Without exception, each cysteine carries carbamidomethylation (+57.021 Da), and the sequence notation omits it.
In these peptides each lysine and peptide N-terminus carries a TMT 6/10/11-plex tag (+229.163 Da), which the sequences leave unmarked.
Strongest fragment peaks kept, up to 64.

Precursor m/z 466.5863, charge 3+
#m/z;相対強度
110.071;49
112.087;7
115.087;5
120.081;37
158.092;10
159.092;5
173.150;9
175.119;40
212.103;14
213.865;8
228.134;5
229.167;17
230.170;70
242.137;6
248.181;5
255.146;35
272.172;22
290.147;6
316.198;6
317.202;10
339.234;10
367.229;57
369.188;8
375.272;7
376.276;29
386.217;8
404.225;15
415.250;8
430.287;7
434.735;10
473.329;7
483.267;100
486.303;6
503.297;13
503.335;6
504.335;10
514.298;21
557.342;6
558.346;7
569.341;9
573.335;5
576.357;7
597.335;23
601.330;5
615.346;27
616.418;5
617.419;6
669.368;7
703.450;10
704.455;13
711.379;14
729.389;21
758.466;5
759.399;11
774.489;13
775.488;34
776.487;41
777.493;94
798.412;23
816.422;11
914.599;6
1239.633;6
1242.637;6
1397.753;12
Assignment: HFTNSVPNPR - 0.99
PTMs: only the fixed ones
Molecular formula: C59[13C]4H97N18[15N]O17
Monoisotopic mass: 1396.7414 Da
Explained intensity: 57%
Cleavages seen: 9 of 9
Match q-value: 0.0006
Species: Homo sapiens
Assigned peaks: [(175.12, "y1"), (272.17, "y2"), (386.22, "y3"), (483.27, "y4"), (242.14, "y4 2+"), (669.37, "y6"), (367.23, "b1"), (514.30, "b2"), (615.35, "b3"), (729.39, "b4"), (816.42, "b5"), (158.09, "y1-NH3"), (255.15, "y2-NH3"), (369.19, "y3-NH3"), (597.34, "b3-H2O"), (711.38, "b4-H2O"), (798.41, "b5-H2O"), (339.23, "a1"), (486.30, "a2"), (1397.75, "parent"), (212.10, "int. PN"), (110.07, "Imm-H"), (112.09, "Imm-R-NH3"), (120.08, "Imm-F"), (230.17, "whole tag")]

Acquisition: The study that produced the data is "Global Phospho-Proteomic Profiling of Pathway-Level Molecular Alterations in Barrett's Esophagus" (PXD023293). Species: Homo sapiens. Sample conditions: material: esophageal biopsy; multiplexed: Barrett's esophagus, paired adjacent normal and non-Barrett's control biopsies. The proteins were cleaved with trypsin. Instrument used: Q Exactive HF-X. Multiply charged fragments may be listed at their singly charged m/z, since the data were charge-deconvoluted.